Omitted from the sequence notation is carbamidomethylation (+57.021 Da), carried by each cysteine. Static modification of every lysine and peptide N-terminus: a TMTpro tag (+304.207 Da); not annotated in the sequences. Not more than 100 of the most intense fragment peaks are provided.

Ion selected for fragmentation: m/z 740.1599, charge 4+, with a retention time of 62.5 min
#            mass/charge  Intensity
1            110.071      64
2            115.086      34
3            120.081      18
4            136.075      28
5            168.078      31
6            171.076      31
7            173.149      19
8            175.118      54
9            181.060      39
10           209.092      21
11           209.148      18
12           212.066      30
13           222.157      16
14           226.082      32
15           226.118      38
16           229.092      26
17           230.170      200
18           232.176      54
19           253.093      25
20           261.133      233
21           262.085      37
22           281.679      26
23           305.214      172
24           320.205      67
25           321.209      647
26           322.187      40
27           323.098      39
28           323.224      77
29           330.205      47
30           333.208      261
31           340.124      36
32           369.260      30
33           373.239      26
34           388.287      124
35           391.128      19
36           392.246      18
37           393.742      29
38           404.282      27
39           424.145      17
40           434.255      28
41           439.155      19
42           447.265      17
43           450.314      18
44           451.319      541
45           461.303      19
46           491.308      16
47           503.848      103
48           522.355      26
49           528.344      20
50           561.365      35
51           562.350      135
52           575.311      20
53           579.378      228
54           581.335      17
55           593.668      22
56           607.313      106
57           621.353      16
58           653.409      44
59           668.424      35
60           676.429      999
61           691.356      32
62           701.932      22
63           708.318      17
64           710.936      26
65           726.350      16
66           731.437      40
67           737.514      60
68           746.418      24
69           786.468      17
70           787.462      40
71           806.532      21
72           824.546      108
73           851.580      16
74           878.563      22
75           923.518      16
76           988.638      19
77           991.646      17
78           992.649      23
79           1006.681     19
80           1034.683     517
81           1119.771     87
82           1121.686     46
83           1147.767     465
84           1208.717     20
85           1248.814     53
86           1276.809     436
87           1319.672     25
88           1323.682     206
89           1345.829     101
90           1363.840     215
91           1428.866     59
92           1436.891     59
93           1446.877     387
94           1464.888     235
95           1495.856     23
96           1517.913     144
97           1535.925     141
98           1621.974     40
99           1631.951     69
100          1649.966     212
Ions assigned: 451.32 = y1 +K | 579.38 = y2 +Q | 676.43 = y3 +P | 737.51 = b1 +K | 369.26 = b1²⁺ | 824.55 = b2 +S | 461.30 = b3²⁺ +P | 1034.68 = b4 +L | 1147.77 = b5 +I | 1276.81 = b6 +E | 1363.84 = b7 +S | 1464.89 = b8 +T | 1535.93 = b9 +A | 1649.97 = b10 +N | 561.37 = y2-H2O | 562.35 = y2-NH3 | 281.68 = y2-NH3²⁺ | 330.21 = y3-NH3²⁺ | 787.46 = y4-NH3 | 806.53 = b2-H2O | 1345.83 = b7-H2O | 1446.88 = b8-H2O | 1517.91 = b9-H2O | 1631.95 = b10-H2O | 1119.77 = a5 | 1248.81 = a6 | 1436.89 = a8 | 1621.97 = a10 | 226.12 = int. QP | 229.09 = int. NN | 262.09 = int. NM[Oxidation] | 391.13 = int. NM[Oxidation]E | 305.21 = intact tag
Peptide: KSPLIESTANM[Oxidation]ENNQPQK
Probability: 99%
Formula: C108[13C]21H216N28[15N]6O41S; Bonds covered: 13 of 17; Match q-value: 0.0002; Protein match: Protein phosphatase 1 regulatory subunit 12A (Ppp1r12a, Q9DBR7); Residues: 298-315; Protein's organism: Mus musculus; Precursor neutral mass: 2956.610 Da

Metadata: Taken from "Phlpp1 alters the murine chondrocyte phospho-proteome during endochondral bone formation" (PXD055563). The sample was sourced from Mus musculus. Conditions of this sample: material: chondrocytes; extract: total protein (unenriched); fraction: 10. Proteins were cut into peptides with trypsin. The peptides were measured on Orbitrap Fusion Lumos.